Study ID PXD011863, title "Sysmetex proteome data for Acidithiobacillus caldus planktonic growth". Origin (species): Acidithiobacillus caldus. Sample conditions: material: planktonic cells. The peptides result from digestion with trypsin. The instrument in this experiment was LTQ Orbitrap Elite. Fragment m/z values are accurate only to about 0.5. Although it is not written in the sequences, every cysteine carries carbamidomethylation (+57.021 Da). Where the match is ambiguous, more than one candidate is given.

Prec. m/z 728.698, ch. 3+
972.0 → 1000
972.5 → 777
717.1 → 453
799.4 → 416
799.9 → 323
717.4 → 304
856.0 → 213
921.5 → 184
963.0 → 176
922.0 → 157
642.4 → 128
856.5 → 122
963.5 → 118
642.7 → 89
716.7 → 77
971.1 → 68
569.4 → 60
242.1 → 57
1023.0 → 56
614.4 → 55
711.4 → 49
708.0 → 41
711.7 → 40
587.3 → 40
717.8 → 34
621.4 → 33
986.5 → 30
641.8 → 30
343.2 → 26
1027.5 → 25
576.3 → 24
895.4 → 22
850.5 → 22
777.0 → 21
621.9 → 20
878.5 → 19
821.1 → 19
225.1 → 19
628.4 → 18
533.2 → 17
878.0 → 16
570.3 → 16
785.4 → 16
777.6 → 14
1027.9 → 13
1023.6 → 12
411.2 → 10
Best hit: LQTMLPSMMVMAHVPVNER
Conf.: 99%
Mods: none; Chemical formula: C93H158N26O26S4; Monoisotopic mass: 2183.0723 Da; Matched intensity: 44%; Bond coverage: 8 of 18; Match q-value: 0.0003; Organism: Acidithiobacillus caldus; Measured neutral mass: 2183.072 Da; Order taken from the database: L1-Q2, P6-M8, V10-A12, H13-V14, P15-R19
Assigned peaks: b2 (242.1) | b3 (343.2) | b5-H2O (569.4) | b5-H2O isotope (570.3) | y10 2+ (576.3) | b5 (587.3) | y5 (614.4) | y11 2+ (641.8) | y17-H2O 3+ or y17-NH3 3+ (642.7) | b14-H2O 2+ (777.0) | y14 2+ (799.4) | y7 (850.5) | y15 2+ (856.0) | y8 or y16 2+ (921.5) | y17-H2O 2+ (963.0) | y17 2+ (972.0)